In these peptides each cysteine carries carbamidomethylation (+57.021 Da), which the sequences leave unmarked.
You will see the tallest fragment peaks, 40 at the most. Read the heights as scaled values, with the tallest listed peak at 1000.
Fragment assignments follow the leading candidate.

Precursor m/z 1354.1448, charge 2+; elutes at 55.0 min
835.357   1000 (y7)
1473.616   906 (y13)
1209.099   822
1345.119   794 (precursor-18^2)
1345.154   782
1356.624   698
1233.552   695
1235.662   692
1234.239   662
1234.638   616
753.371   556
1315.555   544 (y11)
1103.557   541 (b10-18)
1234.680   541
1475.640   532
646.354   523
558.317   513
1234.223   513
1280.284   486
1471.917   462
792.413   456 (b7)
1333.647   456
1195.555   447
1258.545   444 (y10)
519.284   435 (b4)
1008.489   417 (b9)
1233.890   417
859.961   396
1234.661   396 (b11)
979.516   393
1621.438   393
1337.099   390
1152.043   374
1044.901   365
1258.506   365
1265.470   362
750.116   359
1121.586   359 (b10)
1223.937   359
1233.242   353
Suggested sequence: EYLITATDTLIGTGPYYQESNSDR (strong, 90%)
Monoisotopic mass: 2706.2661 Da
Error: +3.3 ppm
Share of listed intensity explained: 30%
Bonds covered: 8 of 23
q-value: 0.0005
Protein: Solute-binding protein family 5 domain-containing protein (NEF87_002286, A0ABY6HR69)
Protein's organism: Candidatus Lokiarchaeum
Residues whose order the peaks leave open: E1-I4, T5-T7, D8-T9, G12-T13, P15-Y17, Q18-R24

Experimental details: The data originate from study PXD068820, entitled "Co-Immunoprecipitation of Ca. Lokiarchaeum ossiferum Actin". This one is from Candidatus Lokiarchaeum ossiferum. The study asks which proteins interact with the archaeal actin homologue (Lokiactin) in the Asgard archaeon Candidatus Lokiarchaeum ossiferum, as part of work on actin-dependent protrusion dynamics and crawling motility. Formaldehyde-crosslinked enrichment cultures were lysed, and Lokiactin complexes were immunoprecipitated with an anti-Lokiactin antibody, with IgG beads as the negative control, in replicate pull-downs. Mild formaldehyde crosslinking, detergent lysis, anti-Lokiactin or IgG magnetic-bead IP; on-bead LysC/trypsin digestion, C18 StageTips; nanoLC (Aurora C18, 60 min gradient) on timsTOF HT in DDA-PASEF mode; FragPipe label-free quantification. Digestion was done with trypsin. Instrument for these spectra: timsTOF HT.